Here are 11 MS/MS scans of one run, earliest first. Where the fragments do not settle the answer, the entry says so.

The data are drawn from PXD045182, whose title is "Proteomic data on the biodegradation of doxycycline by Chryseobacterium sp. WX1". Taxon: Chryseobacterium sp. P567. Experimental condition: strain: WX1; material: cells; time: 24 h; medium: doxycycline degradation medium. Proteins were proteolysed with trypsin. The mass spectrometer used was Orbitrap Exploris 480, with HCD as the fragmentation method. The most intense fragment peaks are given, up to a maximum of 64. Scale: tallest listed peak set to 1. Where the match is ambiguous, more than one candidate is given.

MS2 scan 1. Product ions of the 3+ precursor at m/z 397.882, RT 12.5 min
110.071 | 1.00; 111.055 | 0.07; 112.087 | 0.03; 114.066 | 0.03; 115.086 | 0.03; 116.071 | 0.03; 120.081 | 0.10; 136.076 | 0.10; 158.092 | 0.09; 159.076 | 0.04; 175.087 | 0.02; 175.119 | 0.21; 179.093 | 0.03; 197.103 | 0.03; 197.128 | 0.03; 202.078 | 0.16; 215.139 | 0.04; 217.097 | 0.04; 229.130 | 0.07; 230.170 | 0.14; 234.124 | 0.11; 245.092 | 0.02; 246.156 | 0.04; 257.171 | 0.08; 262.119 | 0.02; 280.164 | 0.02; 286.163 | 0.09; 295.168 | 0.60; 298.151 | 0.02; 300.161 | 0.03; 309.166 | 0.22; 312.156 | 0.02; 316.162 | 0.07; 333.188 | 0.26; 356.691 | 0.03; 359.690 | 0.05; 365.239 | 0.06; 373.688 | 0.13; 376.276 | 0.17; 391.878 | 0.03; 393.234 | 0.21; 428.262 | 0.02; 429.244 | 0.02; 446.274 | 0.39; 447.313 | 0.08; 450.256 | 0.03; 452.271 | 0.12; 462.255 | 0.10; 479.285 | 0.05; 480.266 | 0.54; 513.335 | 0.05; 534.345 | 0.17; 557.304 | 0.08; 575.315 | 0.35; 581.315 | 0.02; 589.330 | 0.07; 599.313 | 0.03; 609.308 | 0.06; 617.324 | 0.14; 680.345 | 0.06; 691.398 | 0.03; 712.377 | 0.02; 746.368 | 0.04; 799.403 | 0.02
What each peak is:
y1	175.119
y2	246.156
y3	333.188
y4	446.274
y5	575.315
y6	712.377
y6 2+	356.691
y7	799.403
b1	393.234
b2	480.266
b3	617.324
b3 2+	309.166
b4	746.368
b4 2+	373.688
y1-NH3	158.092
y2-NH3	229.130
y3-NH3	316.162
y4-H2O	428.262
y4-NH3	429.244
y5-H2O	557.304
b2-H2O	462.255
b3-H2O	599.313
b3-H2O 2+	300.161
a1	365.239
a2	452.271
a3	589.330
precursor-H2O 3+	391.878
internal SA	159.076
H immonium	110.071
R-NH3 immonium	112.087
Y immonium	136.076
tag ion	230.170
Peptide candidates:
#1 [TMT6plex]-YSHELSAR, 0.99
Backbone bonds with an ion: 7 of 7

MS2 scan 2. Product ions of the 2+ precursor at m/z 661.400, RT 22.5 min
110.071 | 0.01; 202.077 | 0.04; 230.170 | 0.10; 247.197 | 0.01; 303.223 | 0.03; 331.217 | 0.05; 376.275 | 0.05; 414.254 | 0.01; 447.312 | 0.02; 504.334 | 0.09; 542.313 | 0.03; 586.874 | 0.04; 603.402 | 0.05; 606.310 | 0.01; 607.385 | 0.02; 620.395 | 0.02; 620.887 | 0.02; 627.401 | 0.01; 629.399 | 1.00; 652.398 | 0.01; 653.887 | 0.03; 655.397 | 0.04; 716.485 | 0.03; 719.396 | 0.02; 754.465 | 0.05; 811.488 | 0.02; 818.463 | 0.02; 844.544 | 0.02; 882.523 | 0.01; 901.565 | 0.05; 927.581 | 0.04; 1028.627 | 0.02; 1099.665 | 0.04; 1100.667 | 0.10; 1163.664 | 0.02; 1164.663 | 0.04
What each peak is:
y1	376.275
y2	447.312
y3	504.334
y4	603.402
y5	716.485
y6	844.544
b1	331.217
b3	606.310
b4	719.396
b5	818.463
y7-CH4SO	927.581
b2-CH4SO	414.254
b3-CH4SO	542.313
b4-CH4SO	655.397
b5-CH4SO	754.465
b6-CH4SO	811.488
b7-CH4SO	882.523
a1	303.223
precursor-CH4SO 2+	629.399
precursor-H2O 2+	652.398
tag ion	230.170
Peptide candidates:
#1 [TMT6plex]-TM[Oxidation]QLVGAK[TMT6plex], 0.99
Backbone bonds with an ion: 7 of 7

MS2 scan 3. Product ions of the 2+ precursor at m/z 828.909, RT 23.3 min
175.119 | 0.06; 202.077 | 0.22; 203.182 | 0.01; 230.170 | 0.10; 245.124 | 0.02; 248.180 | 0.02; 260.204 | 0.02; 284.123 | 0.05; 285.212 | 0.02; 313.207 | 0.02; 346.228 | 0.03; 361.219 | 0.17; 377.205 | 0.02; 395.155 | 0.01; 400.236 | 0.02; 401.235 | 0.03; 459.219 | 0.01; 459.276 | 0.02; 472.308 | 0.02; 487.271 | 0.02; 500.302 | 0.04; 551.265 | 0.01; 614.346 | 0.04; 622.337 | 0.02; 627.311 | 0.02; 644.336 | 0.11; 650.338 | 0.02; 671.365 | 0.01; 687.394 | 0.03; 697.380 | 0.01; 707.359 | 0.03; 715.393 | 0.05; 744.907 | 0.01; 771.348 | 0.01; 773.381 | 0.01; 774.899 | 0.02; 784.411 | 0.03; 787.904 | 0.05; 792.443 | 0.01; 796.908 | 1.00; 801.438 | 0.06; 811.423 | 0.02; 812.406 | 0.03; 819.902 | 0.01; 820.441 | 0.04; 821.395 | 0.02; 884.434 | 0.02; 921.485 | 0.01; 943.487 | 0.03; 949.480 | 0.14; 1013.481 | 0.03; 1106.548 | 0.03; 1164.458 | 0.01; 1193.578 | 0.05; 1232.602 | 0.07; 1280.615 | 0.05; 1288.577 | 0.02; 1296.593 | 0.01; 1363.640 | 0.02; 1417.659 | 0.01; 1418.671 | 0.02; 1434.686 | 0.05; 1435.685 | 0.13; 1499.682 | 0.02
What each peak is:
y1	175.119
y3	361.219
y6	644.336
y7	773.381
y9	943.487
y10	1106.548
y11	1193.578
y12	1280.615
b1	377.205
b3	551.265
b5	771.348
b6	884.434
b7	1013.481
b10	1296.593
y2-NH3	245.124
y4-NH3	459.219
y6-NH3	627.311
b2-CH4SO	400.236
b3-CH4SO	487.271
b4-CH4SO	650.338
b5-CH4SO	707.359
b6-CH4SO	820.441
b7-CH4SO	949.480
b10-CH4SO	1232.602
precursor-CH4SO 2+	796.908
precursor-H2O 2+	819.902
internal PAD	284.123
internal SSYG	395.155
tag ion	230.170
Peptide candidates:
#1 [TMT6plex]-M[Oxidation]SSYGLEPADVSR, 0.99
Backbone bonds with an ion: 9 of 12

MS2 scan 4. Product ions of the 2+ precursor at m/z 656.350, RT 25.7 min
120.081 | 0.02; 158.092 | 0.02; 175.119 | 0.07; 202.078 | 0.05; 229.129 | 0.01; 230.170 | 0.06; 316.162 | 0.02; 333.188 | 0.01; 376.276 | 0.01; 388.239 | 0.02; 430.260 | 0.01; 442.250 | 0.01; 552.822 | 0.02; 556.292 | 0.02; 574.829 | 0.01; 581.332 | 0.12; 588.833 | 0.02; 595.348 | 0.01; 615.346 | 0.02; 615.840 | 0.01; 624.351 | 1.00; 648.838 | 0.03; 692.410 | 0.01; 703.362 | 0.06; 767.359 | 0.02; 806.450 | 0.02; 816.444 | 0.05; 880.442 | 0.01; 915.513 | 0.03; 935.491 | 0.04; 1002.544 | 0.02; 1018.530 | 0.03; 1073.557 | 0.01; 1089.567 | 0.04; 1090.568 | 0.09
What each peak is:
y1	175.119
y3	333.188
y6	692.410
y7	806.450
y8	935.491
b4	767.359
b5	880.442
y1-NH3	158.092
y2-NH3	229.129
y3-NH3	316.162
b2-CH4SO	442.250
b3-CH4SO	556.292
b4-CH4SO	703.362
b5-CH4SO	816.444
b6-CH4SO	915.513
b7-CH4SO	1002.544
precursor-CH4SO 2+	624.351
F immonium	120.081
tag ion	230.170
Peptide candidates:
#1 [TMT6plex]-M[Oxidation]ENFIVSAR, 0.90
Backbone bonds with an ion: 7 of 8

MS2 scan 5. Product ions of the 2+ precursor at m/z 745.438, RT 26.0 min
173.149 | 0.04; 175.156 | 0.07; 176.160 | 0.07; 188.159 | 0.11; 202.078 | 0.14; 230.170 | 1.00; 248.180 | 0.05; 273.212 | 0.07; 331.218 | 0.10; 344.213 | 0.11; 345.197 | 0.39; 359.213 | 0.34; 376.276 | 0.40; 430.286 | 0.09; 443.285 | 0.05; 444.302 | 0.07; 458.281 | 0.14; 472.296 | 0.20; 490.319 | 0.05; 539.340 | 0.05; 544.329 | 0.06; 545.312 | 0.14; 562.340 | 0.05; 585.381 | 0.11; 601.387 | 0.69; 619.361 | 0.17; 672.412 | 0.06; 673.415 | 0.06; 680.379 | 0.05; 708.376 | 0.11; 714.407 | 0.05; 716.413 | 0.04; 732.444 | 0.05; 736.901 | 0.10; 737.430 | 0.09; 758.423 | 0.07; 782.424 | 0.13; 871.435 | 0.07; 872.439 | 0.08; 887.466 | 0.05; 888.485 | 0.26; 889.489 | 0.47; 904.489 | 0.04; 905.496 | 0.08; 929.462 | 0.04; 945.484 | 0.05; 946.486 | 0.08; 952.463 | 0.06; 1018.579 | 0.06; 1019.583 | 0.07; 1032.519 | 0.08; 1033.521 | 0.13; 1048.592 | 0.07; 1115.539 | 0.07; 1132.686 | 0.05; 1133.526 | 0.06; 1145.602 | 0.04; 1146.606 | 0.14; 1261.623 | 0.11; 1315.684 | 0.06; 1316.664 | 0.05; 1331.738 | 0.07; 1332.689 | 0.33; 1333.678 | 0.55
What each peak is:
y1	376.276
y2	490.319
y4	732.444
b1	344.213
b2	443.285
b3	544.329
b5	758.423
b6	887.466
tag ion	230.170
Peptide candidates:
#1 [TMT6plex]-NVTVDEINK[TMT6plex], 0.90
Backbone bonds with an ion: 7 of 8
Likely also present: [TMT6plex]-EILSTDPQK[TMT6plex], charge 2, m/z 744.94; its peaks: b2 472.296, b3 585.381, y3 601.387, b4 672.412, y4 716.413, b6 888.485, y6 904.489

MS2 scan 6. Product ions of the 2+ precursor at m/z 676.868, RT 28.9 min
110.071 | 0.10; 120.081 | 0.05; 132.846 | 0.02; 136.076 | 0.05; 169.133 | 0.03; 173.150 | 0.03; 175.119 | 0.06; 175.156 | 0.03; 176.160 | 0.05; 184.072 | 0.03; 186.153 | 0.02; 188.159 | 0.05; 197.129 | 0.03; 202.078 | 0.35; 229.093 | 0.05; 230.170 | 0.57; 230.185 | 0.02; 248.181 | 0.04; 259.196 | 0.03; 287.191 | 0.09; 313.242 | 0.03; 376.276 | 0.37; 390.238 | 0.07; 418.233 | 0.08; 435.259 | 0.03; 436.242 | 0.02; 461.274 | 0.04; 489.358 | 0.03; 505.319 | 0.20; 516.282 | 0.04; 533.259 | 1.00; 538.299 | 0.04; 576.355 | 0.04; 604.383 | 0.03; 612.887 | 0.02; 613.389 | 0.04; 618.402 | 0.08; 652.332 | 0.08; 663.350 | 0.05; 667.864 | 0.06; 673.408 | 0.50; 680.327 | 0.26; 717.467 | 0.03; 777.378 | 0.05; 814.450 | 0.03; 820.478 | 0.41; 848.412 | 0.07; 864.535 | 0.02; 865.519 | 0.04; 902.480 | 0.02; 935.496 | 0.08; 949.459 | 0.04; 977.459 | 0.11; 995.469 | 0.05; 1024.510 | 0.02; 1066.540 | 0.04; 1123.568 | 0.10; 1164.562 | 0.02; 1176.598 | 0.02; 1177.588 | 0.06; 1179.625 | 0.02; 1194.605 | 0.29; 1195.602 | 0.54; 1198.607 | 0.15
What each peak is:
y1	376.276
y2	505.319
y3	576.355
y4	673.408
y5	820.478
y6	935.496
y7	1066.540
b1	287.191
b2	418.233
b3	533.259
b4	680.327
b5	777.378
b6	848.412
b7	977.459
a1	259.196
a2	390.238
a4	652.332
a7	949.459
precursor-H2O 2+	667.864
F immonium	120.081
tag ion	230.170
Peptide candidates:
#1 [TMT6plex]-GMDFPAEK[TMT6plex], 0.99
Backbone bonds with an ion: 7 of 7

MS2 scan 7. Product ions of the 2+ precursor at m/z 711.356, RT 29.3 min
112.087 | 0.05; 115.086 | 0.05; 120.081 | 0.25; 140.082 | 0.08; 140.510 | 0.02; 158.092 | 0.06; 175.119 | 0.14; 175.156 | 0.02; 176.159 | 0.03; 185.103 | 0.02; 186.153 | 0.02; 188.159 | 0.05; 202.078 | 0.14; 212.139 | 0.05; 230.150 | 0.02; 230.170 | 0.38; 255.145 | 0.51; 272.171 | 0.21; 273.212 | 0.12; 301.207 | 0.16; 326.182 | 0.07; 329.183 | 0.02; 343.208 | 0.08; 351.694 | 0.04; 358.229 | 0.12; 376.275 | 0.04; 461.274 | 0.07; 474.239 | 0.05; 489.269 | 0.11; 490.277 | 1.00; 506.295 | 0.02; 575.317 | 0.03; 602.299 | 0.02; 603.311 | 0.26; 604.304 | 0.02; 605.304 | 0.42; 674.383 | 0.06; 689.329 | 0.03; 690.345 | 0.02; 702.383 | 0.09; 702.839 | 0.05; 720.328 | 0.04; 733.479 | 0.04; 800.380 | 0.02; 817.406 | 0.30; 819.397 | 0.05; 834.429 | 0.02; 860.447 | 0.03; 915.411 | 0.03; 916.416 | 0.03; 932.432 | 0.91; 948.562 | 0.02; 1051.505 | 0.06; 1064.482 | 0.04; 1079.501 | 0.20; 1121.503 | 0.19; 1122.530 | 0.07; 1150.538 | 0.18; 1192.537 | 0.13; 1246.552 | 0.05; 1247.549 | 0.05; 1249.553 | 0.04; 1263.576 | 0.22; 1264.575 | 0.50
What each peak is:
y1	175.119
y2	272.171
y3	343.208
y4	490.277
y5	605.304
y6	720.328
y7	819.397
y9	1064.482
y10	1121.503
b1	301.207
b2	358.229
b3	489.269
b4	603.311
b5	702.383
b6	817.406
b7	932.432
b8	1079.501
b9	1150.538
y1-NH3	158.092
y2-NH3	255.145
y3-NH3	326.182
y8-NH3	916.416
b6-NH3	800.380
b7-NH3	915.411
a1	273.212
a3	461.274
a4	575.317
a5	674.383
a8	1051.505
precursor-NH3 2+	702.839
R-NH3 immonium	112.087
F immonium	120.081
tag ion	230.170
Peptide candidates:
#1 [TMT6plex]-AGMNVDDFAPR, 0.99
Backbone bonds with an ion: 10 of 10

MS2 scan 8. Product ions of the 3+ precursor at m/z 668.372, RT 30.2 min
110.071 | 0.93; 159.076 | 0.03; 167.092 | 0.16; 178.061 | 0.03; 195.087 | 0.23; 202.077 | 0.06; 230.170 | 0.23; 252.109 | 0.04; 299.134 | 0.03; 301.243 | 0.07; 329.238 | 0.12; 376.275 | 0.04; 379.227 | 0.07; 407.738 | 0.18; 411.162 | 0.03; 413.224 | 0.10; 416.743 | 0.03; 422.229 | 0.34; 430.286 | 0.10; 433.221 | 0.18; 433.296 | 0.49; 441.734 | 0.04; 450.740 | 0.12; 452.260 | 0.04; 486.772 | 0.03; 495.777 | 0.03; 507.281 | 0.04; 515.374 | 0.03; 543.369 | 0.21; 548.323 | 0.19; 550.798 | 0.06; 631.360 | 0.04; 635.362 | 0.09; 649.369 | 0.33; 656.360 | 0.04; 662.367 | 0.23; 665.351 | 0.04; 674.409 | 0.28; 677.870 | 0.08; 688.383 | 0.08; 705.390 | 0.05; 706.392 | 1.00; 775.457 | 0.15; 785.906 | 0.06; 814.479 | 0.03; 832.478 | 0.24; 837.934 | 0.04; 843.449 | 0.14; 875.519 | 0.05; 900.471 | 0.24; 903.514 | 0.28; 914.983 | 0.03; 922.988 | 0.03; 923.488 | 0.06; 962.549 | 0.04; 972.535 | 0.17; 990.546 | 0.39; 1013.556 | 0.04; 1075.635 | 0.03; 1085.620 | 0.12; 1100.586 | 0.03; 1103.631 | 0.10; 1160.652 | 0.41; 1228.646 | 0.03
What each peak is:
y1	376.275
y2	433.296
y3	548.323
y4	649.369
y5	706.392
y6	843.449
y6 2+	422.229
y7	900.471
y7 2+	450.740
y8	1013.556
y8 2+	507.281
y9	1100.586
y9 2+	550.798
y11	1228.646
y12 2+	665.351
y15 2+	837.934
b1	329.238
b2	430.286
b3	543.369
b4	674.409
b5	775.457
b6	832.478
b7	903.514
b8	990.546
b9	1103.631
b10	1160.652
b12 2+	677.870
b14 2+	785.906
y4-H2O	631.360
y5-H2O	688.383
y6-H2O 2+	413.224
y7-H2O 2+	441.734
b8-H2O	972.535
b9-H2O	1085.620
a1	301.243
a3	515.374
a7	875.519
a8	962.549
a9	1075.635
precursor-H2O 3+	662.367
internal TG	159.076
internal GH-CO	167.092
internal GH	195.087
internal GHG	252.109
internal HGTD	411.162
H immonium	110.071
tag ion	230.170
Peptide candidates:
#1 [TMT6plex]-VTLMTGASLGHGTDGK[TMT6plex], 0.99
Backbone bonds with an ion: 15 of 15

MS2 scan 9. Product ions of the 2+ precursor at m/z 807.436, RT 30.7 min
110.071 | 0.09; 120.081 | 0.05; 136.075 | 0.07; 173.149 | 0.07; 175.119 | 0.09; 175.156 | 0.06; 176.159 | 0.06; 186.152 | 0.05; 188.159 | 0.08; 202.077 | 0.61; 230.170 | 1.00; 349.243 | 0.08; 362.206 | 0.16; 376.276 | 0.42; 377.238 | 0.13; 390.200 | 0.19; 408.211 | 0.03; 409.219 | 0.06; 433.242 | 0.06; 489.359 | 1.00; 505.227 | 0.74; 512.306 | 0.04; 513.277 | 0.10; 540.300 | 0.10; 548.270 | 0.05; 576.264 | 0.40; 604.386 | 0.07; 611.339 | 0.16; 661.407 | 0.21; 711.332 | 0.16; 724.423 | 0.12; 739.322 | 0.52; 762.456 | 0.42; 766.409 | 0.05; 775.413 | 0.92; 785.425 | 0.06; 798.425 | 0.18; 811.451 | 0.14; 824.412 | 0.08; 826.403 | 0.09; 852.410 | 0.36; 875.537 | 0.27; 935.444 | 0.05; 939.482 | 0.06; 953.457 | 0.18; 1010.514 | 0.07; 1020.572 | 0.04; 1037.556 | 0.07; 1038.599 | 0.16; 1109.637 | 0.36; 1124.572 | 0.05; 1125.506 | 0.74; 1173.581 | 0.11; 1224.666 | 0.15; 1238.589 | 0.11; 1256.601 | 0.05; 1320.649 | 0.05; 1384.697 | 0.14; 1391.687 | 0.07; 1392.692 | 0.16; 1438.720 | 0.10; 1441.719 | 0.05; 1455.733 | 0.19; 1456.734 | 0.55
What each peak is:
y1	376.276
y2	489.359
y3	604.386
y4	661.407
y5	762.456
y6	875.537
y7	1038.599
y8	1109.637
y9	1224.666
b1	390.200
b2	505.227
b3	576.264
b4	739.322
b5	852.410
b6	953.457
b8	1125.506
b9	1238.589
b6-H2O	935.444
a1	362.206
a3	548.270
a4	711.332
a5	824.412
precursor-H2O 2+	798.425
Y immonium	136.075
tag ion	230.170
Peptide candidates:
#1 [TMT6plex]-C[Carbamidomethyl]DAYLTGDLK[TMT6plex], 0.60
#2 [TMT6plex]-C[Carbamidomethyl]DAYLTGDIK[TMT6plex], 0.35

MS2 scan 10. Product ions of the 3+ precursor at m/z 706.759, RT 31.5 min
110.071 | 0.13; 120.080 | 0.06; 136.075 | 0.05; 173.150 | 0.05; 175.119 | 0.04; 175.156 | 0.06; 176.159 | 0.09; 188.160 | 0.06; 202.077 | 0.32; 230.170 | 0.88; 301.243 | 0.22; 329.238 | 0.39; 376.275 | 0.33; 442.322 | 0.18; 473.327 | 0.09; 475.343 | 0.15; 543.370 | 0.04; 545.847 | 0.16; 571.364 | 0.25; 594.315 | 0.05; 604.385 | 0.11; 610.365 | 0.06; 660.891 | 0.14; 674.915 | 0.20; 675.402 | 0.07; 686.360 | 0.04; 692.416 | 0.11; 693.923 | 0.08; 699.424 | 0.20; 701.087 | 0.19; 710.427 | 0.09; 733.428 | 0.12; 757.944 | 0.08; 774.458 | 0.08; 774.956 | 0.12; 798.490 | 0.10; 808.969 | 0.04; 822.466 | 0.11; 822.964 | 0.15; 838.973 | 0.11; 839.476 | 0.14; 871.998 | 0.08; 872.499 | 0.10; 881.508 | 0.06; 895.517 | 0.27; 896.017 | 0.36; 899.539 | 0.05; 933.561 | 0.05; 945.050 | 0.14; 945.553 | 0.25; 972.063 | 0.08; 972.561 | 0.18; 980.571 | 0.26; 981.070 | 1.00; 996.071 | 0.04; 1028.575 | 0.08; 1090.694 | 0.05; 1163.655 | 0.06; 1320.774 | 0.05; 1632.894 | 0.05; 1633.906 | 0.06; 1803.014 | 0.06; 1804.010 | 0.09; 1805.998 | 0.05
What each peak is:
y1	376.275
y2	475.343
y3	604.385
y4	733.428
y5	1090.694
y5 2+	545.847
y6 2+	610.365
y7	1320.774
y7 2+	660.891
y8 2+	710.427
y9 2+	774.458
y10 2+	838.973
y11 2+	895.517
b1	329.238
b2	442.322
b3	571.364
b4	699.424
b5	798.490
b6	899.539
b7	1028.575
b9 2+	757.944
b10 2+	822.466
b11 2+	871.998
a1	301.243
a3	543.370
precursor-NH3 3+	701.087
tag ion	230.170
y9 2+ 13C	774.956
b10 2+ 13C	822.964
y10 2+ 13C	839.476
b11 2+ 13C	872.499
y11 2+ 13C	896.017
Peptide candidates:
#1 [TMT6plex]-VLEQVTEK[TMT6plex]EEVK[TMT6plex], 0.99
Backbone bonds with an ion: 11 of 11

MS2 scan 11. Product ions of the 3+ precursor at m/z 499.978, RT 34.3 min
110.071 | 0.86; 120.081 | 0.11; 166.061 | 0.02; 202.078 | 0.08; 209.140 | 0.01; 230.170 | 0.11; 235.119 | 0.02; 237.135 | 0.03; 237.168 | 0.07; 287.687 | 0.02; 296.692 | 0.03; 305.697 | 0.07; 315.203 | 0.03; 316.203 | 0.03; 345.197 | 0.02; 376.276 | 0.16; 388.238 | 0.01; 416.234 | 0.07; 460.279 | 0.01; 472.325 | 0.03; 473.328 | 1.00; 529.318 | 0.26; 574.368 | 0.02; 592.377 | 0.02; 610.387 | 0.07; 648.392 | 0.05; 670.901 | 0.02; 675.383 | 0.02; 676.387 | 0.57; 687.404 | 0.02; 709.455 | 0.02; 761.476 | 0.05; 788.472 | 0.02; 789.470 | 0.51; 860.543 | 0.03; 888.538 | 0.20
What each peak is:
y1	376.276
y2	473.328
y2 2+	237.168
y3	610.387
y3 2+	305.697
y4	709.455
b1	345.197
b2	416.234
b3	529.318
b4	676.387
b5	789.470
b6	888.538
y3-H2O	592.377
a2	388.238
a4	648.392
a5	761.476
a6	860.543
internal VH-CO	209.140
internal HP	235.119
internal VH	237.135
H immonium	110.071
F immonium	120.081
tag ion	230.170
Peptide candidates:
#1 [TMT6plex]-DALFLVHPK[TMT6plex], 0.99
Backbone bonds with an ion: 8 of 8